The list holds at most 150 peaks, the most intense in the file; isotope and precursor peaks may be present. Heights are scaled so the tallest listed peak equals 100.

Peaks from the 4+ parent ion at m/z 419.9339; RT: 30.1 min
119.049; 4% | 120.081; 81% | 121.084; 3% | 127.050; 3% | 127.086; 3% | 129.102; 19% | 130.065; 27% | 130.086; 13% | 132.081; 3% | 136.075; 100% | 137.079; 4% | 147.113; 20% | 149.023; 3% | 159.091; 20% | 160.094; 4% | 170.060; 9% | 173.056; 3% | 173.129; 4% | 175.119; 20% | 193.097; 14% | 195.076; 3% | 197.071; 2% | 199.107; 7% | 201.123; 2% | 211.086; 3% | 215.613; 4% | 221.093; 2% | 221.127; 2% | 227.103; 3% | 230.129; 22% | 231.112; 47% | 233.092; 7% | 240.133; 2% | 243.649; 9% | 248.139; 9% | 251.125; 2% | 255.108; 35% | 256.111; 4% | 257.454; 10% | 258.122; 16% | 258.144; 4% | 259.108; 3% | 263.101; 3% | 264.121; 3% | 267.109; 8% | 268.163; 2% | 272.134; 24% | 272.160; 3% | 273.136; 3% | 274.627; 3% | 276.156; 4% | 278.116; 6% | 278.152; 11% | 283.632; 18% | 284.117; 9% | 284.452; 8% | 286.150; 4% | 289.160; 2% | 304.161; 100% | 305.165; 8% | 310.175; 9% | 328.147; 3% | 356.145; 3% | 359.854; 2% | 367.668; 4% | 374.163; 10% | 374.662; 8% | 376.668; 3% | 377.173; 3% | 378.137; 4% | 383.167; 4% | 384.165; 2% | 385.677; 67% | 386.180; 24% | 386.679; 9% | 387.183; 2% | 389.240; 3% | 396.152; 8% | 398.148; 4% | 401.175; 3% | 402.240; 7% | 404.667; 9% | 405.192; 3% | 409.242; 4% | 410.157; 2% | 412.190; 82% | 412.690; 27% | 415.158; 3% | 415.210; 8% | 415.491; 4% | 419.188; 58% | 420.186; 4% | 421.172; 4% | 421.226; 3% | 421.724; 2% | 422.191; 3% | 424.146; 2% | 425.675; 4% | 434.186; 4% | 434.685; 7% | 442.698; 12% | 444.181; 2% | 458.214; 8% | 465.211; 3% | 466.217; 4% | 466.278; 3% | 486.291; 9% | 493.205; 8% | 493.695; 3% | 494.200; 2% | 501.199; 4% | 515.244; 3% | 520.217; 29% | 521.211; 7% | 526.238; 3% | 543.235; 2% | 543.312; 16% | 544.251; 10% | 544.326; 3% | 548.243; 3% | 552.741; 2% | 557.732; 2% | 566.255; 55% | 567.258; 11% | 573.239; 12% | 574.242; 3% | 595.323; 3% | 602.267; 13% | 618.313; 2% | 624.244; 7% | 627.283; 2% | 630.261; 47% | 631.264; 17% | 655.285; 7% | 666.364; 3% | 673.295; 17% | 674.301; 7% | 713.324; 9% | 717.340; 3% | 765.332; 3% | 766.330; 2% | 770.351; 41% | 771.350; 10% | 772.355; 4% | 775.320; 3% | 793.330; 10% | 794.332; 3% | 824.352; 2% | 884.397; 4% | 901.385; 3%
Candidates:
1. DRWN[Deamidated]GYNPEEHMK | 0.99
PTMs: deamidation on N4 | Calculated mass: 1675.7049 Da | Intensity explained: 41% | Backbone bonds with an ion: 11 of 12 | Species: Homo sapiens | Measured neutral mass: 1675.706 Da | Residues whose order the peaks leave open: D1-R2
Ion assignments: 147.11: y1, 278.15: y2, 415.21: y3, 544.25: y4, 673.30: y5, 770.35: y6, 385.68: y6^2, 257.45: y6^3, 884.40: y7, 442.70: y7^2, 552.74: y9^2, 272.13: b2, 458.21: b3, 573.24: b4, 630.26: b5, 793.33: b6, 129.10: y1-18, 130.09: y1-17, 526.24: y4-18, 655.29: y5-18, 328.15: y5-18^2, 376.67: y6-18^2, 434.19: y7-17^2, 255.11: b2-17, 278.12: b4-18^2, 775.32: b6-18, 602.27: a5, 765.33: a6, 356.15: internal PEE, 378.14: internal EEH-18, 396.15: internal EEH, 398.15: internal EHM, 493.21: internal PEEH, 624.24: internal PEEHM, 136.08: imm. Y, 159.09: imm. W, 137.08: imm. Y iso1, 160.09: imm. W iso1, 256.11: b2-17 iso1, 273.14: b2 iso1, 386.18: y6^2 iso1, 386.68: y6^2 iso2, 387.18: y6^2 iso3, 574.24: b4 iso1, 631.26: b5 iso1, 674.30: y5 iso1, 766.33: a6 iso1, 771.35: y6 iso1, 772.36: y6 iso2, 794.33: b6 iso1

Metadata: organism=Homo sapiens. Conditions of this sample: strain: K562; treatment: none (nuclear proteome); extract: nuclear extract, FASP digest; method: label-free, SAX fractionation; fraction: SAX pH 4. The proteins were cleaved with trypsin. Peptide fragmentation: HCD.